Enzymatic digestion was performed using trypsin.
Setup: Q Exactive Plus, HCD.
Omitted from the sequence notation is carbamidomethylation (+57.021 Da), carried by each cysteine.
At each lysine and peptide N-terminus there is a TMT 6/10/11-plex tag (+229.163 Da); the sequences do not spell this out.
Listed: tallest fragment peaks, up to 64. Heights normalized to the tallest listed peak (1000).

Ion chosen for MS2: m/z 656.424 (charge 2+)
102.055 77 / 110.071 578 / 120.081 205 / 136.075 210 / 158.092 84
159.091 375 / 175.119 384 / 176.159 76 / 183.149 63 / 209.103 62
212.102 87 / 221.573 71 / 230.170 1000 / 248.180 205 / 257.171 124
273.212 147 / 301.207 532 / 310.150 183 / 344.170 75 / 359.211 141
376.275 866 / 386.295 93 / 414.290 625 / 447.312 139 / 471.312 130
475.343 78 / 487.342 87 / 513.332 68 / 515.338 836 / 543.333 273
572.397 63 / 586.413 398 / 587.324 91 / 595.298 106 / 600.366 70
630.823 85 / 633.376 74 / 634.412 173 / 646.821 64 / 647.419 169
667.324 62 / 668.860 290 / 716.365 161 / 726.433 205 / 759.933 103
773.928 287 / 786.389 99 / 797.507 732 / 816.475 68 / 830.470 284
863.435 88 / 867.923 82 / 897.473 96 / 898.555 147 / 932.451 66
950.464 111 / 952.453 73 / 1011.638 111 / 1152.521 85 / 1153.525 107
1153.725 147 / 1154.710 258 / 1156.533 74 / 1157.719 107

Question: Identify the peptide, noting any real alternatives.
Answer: ALTPNPLK
P(correct): 99%

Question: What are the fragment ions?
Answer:
cleaved tag: 230.170
a_1: 273.212
b_1: 301.207
y_1: 376.275
a_2: 386.295
b_2: 414.290
a_3: 487.342
b_3: 515.338
y_3: 586.413
precursor-H2O(2+): 647.419
b_5: 726.433
y_5: 797.507
y_6: 898.555
y_7: 1011.638

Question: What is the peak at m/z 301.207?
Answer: m/z: 301.207 | Ion: b_1 | Description: the first residue (A), charge 1+

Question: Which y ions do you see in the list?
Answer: y1, y3, y5, y6 and y7.

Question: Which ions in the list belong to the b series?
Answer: b1, b2, b3 and b5.